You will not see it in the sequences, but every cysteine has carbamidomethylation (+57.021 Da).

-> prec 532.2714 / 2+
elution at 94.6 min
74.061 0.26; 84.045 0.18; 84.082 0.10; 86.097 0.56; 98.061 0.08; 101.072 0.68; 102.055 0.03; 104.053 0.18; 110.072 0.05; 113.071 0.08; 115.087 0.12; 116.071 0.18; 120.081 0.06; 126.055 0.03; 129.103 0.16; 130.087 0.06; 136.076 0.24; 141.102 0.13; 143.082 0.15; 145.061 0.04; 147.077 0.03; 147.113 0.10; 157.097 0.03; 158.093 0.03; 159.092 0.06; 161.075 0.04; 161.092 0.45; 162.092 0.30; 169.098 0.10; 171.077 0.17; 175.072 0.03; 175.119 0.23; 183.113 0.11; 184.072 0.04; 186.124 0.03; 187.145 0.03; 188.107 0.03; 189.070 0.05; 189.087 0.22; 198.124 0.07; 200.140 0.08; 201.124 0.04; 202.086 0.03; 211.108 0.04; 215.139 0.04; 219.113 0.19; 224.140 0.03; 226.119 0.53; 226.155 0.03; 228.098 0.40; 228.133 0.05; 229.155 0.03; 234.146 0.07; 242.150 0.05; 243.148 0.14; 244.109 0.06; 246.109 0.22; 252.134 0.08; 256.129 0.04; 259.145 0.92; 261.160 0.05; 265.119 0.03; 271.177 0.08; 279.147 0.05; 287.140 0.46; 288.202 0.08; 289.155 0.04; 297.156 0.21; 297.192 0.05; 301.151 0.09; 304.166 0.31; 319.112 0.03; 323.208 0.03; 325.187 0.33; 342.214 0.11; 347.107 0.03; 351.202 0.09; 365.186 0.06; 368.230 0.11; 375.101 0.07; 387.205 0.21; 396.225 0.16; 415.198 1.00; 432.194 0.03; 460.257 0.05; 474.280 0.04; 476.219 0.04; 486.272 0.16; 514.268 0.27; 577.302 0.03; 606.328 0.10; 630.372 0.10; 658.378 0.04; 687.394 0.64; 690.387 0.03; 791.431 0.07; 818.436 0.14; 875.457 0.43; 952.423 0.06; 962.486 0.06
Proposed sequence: TSGMGVGWIR (0.99)
PTMs: none | Formula: C46H74N14O13S | Error: +0.2 ppm | Matched intensity: 30% | Bonds covered: 8 of 9 | Measured neutral mass: 1062.528 Da | Stretches of unproven order: V6-G7
What each peak is:
687.394 → y6
86.097 → imm(L/I)
161.092 → a2
875.457 → y8
228.098 → b3-H2O
74.061 → a1
175.119 → y1
189.087 → b2
246.109 → b3
104.053 → imm(M)
171.077 → b2-H2O
818.436 → y7
630.372 → y5
288.202 → y2
271.177 → y2-NH3
159.092 → imm(W)
962.486 → y9
474.280 → y3
158.093 → y1-NH3

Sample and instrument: Protease: trypsin. These are HCD spectra acquired on Q Exactive HF.